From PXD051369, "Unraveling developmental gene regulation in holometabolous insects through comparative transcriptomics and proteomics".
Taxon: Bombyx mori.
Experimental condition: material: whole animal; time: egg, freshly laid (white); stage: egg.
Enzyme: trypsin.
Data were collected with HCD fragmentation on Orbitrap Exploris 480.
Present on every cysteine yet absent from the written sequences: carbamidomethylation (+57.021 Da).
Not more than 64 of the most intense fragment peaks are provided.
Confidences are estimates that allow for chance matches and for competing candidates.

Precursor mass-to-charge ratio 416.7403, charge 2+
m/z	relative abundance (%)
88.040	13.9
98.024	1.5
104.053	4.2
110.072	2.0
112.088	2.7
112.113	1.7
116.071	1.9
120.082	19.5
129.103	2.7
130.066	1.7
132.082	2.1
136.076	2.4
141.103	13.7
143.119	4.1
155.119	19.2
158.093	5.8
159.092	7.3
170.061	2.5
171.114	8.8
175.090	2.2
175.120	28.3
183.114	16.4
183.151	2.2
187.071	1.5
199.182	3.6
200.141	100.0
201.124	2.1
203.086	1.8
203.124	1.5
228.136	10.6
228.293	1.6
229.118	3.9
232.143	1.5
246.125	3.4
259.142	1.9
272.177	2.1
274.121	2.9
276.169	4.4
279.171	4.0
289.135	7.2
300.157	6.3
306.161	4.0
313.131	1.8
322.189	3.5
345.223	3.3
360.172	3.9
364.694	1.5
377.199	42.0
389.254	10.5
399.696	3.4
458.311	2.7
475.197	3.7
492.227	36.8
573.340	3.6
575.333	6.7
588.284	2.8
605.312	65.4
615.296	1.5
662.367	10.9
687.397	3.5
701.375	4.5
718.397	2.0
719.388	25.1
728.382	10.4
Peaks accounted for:
112.088: immonium R-NH3
143.119: a(2)
158.093: y(1)-NH3
159.092: immonium W
171.114: b(2)
175.120: y(1)
259.142: y(2)-NH3
276.169: y(2)
389.254: y(3)
575.333: y(4)
662.367: y(5)
701.375: y(6)-H2O
719.388: y(6)
Likeliest peptide: LGSWITR [0.99]
Elemental formula: C38H61N11O10 | Precursor error: +6.9 ppm | Explained intensity: 21% | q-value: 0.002 | Order taken from the database: none
Probable second peptide in the scan: NIIDAMR [z=2] - b(2) 228.136, y(2) 306.161, y(3) 377.199, y(4) 492.227, y(5) 605.312, y(6) 718.397